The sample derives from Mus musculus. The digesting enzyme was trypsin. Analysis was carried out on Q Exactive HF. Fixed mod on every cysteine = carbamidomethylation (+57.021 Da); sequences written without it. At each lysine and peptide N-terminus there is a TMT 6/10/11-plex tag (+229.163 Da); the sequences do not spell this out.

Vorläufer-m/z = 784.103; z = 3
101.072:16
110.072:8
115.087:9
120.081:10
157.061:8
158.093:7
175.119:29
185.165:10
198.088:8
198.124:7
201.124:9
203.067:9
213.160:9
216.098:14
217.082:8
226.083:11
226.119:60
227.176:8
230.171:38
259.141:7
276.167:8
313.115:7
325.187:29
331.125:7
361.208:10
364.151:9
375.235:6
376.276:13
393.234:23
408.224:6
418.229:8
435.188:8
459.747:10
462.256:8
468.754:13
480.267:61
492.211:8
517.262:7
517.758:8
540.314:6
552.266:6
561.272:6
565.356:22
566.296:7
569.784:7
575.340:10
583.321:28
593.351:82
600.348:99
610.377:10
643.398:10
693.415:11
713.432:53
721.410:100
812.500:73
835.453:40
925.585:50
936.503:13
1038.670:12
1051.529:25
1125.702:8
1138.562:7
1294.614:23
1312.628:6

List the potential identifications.
#1 YSIQNTDSSSLLVIPQVTR [0.99]

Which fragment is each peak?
{"101.072": "imm Q", "158.093": "y1-NH3", "175.119": "y1", "185.165": "int LV-CO", "198.088": "int NT-H2O", "198.124": "int PQ-CO", "201.124": "int SI", "203.067": "int DS", "213.160": "int LV", "216.098": "int NT", "217.082": "int TD", "226.119": "int PQ", "227.176": "int LL", "230.171": "intact tag", "259.141": "y2-NH3", "276.167": "y2", "313.115": "int NTD-H2O", "325.187": "int PQV", "331.125": "int NTD", "375.235": "y3", "393.234": "b1", "462.256": "b2-H2O", "480.267": "b2", "565.356": "a3", "575.340": "b3-H2O", "583.321": "y5-NH3", "593.351": "b3", "600.348": "y5", "693.415": "a4", "713.432": "y6", "721.410": "b4", "812.500": "y7", "835.453": "b5", "925.585": "y8", "936.503": "b6", "1038.670": "y9", "1051.529": "b7", "1125.702": "y10", "1138.562": "b8", "1294.614": "b10-H2O", "1312.628": "b10"}